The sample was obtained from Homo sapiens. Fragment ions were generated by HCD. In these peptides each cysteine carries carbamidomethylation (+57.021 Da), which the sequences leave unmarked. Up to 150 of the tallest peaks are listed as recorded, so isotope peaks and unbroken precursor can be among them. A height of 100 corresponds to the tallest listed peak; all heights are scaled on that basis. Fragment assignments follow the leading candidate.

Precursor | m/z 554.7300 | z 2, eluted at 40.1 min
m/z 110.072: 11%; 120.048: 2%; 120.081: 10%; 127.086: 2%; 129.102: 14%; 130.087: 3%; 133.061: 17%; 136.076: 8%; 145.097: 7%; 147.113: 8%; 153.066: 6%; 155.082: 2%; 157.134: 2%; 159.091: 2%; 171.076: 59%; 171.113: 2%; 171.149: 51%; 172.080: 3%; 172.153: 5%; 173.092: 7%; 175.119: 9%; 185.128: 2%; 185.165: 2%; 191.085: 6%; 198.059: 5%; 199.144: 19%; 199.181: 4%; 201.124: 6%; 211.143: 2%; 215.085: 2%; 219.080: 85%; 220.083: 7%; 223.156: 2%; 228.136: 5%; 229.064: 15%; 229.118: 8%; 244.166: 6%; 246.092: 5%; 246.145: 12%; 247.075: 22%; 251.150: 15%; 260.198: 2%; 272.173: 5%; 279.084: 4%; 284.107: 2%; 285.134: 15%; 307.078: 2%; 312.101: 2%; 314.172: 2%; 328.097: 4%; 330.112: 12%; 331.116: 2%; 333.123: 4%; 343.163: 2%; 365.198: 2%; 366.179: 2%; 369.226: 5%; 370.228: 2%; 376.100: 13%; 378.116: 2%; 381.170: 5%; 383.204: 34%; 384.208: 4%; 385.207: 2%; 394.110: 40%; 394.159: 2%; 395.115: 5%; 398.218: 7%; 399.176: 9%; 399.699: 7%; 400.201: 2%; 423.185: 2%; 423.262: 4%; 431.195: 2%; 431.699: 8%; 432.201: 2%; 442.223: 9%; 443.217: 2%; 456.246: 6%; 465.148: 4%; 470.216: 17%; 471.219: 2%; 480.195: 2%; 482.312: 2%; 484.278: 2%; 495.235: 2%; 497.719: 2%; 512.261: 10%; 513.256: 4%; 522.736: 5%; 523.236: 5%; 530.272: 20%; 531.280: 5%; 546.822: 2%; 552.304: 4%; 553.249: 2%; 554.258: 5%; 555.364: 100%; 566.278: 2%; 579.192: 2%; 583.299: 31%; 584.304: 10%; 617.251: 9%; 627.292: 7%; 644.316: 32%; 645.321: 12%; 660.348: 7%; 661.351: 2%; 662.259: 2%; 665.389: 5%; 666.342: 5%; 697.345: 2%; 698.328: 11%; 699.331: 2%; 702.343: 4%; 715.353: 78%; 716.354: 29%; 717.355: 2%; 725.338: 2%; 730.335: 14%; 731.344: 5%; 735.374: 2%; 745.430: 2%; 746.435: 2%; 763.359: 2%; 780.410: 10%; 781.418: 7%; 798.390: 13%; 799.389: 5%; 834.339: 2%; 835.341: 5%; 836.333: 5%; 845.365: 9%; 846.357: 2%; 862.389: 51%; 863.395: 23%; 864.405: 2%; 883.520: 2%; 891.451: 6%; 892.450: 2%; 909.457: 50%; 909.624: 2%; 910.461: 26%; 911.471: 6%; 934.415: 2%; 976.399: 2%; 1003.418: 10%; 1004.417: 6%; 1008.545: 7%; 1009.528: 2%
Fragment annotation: y1 +N at 133.061, y2 +L at 246.145, y3 +H at 383.204, y4 +F at 530.272, y5 +N at 644.316, y6 +A at 715.353, y7 +M[+15.9949] at 862.389, y7++ at 431.699, b2 +DM at 247.075, b3 +M[+15.9949] at 394.110, b4 +A at 465.148, b5 +N at 579.192, b8 +FHL at 976.399, y2-H2O at 228.136, y2-NH3 at 229.118, y3-NH3 at 366.179, y4-H2O at 512.261, y5-NH3 at 627.292, y6-NH3 at 698.328, y7-CH4SO at 798.390, y7-NH3 at 845.365, y7-CH4SO++ at 399.699, y7-NH3++ at 423.185, b2-H2O at 229.064, b3-CH4SO at 330.112, b3-H2O at 376.100, b6-CH4SO at 662.259, b8-NH3++ at 480.195, a2 at 219.080, p-CH4SO++ at 522.736, internal-HL-CO at 223.156, internal-HL at 251.150, internal-MM[+15.9949] at 279.084, internal-FH at 285.134, internal-M[+15.9949]AN at 333.123, internal-FHL at 398.218, internal-NFH at 399.176, internal-ANFH at 470.216, Imm-H at 110.072, Imm-F at 120.081, a2 13C at 220.083, b3-CH4SO 13C at 331.116, y3 13C at 384.208, b3 13C at 395.115, y7-CH4SO++ 13C at 400.201, y7++ 13C at 432.201, internal-ANFH 13C at 471.219, p-CH4SO++ 13C at 523.236, y4 13C at 531.280, y5 13C at 645.321, y6-NH3 13C at 699.331, y6 13C at 716.354, y6 13C2 at 717.355, y7-CH4SO 13C at 799.389, y7 13C at 863.395, y7 13C2 at 864.405
Peptide: DMM[+15.9949]ANFHLN - almost certain
Modifications: oxidation on M3
Calculated monoisotopic mass: 1107.4478 Da
Share of listed intensity explained: 51%
Taxon: Homo sapiens
Order not fixed by the main ion series: D1-M2